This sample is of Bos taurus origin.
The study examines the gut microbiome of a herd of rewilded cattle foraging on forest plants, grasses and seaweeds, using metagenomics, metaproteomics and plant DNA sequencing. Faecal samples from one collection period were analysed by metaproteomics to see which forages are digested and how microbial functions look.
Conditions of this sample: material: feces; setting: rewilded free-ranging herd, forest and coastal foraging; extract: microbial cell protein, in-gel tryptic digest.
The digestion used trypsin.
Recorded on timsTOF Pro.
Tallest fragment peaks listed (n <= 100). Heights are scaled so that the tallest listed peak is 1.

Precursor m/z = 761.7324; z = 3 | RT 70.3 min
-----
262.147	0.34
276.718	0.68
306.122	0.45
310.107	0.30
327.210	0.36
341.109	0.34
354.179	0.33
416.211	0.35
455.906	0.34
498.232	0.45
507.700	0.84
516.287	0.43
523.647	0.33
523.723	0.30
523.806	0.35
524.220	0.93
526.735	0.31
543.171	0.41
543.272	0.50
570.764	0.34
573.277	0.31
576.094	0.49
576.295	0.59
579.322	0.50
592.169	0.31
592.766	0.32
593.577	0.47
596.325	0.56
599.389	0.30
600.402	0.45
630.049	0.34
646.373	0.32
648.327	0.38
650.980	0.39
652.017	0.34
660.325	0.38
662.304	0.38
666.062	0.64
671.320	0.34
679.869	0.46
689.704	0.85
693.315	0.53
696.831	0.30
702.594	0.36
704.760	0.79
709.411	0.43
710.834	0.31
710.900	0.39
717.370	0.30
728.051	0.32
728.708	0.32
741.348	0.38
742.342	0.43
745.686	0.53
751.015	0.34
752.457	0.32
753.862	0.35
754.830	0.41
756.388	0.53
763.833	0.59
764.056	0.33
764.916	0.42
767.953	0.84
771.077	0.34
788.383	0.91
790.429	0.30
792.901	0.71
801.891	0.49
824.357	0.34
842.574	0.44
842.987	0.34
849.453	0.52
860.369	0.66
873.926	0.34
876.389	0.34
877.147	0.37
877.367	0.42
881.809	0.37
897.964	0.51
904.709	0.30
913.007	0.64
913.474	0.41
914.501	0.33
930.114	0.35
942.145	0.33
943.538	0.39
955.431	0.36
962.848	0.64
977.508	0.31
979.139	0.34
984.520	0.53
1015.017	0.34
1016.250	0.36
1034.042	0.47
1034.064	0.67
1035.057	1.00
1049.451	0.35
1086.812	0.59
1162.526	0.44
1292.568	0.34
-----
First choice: TDLEM[Dioxidation]QIEGLKEELAYLKK
Conf.: less likely
Lower-ranked matches: none
Observed mass: 2282.175 Da
Fragment ions: y11++ (646.373); y12++ (710.900); y15++ (913.007); y16++ (977.508); y17++ (1034.064); y17+++ (689.704); y18+++ (728.051); b9 (1049.451); b10 (1162.526)